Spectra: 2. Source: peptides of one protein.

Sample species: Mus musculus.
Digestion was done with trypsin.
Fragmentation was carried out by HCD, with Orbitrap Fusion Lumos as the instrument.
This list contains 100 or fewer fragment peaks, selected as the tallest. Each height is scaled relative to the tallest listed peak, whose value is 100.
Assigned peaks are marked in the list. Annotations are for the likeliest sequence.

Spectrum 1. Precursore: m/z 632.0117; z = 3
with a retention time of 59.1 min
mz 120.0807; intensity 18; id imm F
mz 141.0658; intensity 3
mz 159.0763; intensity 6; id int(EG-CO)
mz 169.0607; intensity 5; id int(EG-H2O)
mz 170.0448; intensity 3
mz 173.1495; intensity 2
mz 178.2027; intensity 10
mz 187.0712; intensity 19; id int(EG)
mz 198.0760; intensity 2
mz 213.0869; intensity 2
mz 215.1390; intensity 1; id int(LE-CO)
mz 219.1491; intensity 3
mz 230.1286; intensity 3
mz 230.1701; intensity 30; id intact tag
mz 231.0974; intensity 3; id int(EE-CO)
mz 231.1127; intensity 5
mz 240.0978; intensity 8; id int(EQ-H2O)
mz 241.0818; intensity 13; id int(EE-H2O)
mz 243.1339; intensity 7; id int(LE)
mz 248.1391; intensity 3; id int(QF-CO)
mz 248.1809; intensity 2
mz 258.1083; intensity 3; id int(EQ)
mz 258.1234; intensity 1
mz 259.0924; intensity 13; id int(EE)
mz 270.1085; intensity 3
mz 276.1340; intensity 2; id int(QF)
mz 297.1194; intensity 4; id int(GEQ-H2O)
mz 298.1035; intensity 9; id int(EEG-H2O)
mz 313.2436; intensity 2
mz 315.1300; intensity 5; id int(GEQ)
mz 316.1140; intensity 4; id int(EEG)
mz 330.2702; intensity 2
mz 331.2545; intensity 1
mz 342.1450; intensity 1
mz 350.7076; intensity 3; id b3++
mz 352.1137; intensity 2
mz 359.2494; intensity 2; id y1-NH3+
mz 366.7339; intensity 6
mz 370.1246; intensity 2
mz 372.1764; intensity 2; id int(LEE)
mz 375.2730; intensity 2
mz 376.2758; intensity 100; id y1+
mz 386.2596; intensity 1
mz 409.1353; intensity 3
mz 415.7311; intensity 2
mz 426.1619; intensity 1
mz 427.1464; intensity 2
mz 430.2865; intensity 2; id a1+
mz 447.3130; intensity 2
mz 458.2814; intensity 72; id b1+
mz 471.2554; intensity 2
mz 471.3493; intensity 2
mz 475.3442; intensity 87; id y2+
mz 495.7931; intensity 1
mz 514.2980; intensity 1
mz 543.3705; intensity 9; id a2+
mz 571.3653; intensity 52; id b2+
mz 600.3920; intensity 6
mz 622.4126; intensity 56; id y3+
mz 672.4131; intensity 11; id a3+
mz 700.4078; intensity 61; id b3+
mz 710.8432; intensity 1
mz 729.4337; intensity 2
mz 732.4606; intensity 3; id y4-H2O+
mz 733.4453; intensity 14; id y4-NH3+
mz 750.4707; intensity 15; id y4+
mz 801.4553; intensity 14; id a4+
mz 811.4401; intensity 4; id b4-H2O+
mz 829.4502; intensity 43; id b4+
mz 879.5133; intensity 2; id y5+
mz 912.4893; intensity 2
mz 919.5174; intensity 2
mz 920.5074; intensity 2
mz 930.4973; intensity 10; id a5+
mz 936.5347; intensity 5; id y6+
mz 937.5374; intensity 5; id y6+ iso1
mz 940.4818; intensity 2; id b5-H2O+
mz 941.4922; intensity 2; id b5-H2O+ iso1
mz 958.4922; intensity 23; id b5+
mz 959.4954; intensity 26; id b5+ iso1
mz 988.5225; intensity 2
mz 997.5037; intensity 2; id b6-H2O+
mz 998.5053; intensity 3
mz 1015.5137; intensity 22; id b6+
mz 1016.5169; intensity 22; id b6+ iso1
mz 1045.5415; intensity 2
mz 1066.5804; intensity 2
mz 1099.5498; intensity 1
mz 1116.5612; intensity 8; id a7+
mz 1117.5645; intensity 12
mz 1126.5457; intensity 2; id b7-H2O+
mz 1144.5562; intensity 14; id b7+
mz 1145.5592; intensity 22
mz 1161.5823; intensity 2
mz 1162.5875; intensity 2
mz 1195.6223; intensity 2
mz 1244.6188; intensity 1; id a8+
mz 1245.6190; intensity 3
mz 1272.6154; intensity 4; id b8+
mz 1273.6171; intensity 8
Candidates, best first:
#1 (tmt)-K(succ)LEEEGEQFVK(tmt) (prob. 90%)

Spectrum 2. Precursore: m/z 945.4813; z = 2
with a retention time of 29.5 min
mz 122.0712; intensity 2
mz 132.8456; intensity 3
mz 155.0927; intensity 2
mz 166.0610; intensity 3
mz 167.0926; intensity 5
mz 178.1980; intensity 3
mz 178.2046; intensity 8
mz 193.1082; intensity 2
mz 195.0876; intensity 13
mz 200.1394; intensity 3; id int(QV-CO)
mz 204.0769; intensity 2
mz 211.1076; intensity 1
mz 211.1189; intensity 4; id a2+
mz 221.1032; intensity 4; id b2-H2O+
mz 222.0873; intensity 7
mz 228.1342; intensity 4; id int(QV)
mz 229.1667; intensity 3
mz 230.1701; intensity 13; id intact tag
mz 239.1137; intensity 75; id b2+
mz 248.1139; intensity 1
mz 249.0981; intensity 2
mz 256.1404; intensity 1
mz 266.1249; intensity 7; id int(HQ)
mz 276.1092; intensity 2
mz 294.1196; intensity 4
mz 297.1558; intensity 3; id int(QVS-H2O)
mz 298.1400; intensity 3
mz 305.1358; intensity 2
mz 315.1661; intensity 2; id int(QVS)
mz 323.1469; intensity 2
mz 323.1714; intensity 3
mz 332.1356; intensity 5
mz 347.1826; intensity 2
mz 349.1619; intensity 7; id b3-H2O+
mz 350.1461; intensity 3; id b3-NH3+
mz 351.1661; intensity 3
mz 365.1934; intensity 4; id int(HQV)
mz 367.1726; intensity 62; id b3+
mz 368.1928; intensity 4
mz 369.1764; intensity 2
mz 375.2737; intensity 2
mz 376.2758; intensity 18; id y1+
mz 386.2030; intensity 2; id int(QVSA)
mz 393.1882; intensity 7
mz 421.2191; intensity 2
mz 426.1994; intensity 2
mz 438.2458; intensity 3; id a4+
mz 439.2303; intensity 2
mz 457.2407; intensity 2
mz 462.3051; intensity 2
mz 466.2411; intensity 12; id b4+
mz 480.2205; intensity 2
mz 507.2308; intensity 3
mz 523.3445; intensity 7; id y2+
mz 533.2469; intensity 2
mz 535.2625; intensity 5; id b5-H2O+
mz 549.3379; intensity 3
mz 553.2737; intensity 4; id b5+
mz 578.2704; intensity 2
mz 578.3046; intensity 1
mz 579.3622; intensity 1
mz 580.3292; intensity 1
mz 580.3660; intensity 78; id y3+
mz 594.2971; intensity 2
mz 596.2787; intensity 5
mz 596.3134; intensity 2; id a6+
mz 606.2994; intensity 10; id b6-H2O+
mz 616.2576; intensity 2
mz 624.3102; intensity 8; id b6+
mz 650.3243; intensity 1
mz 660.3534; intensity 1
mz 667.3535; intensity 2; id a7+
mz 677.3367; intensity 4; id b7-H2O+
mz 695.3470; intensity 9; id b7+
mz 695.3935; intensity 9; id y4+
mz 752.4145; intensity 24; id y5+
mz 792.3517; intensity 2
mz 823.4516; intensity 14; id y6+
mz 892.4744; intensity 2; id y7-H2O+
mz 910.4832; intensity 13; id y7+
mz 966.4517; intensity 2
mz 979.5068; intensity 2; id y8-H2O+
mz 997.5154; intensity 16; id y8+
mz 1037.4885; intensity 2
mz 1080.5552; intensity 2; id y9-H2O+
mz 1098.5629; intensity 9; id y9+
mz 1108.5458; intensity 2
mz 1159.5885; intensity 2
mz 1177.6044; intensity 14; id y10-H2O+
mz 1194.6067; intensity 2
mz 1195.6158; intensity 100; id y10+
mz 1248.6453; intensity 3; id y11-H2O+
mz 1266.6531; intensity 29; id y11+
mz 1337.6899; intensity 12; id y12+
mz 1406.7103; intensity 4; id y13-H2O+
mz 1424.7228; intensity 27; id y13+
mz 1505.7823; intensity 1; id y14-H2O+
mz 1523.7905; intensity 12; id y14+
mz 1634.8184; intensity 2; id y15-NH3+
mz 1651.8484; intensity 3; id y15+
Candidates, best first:
#1 THQVSAAPTSSAGDGFK(tmt) (prob. 99%)

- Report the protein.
  Sterol carrier protein 2 (Scp2, P32020).

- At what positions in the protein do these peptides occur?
  THQVSAAPTSSAGDGFK (416-432), KLEEEGEQFVK (443-453).

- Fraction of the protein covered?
  28 out of 547 residues (5%).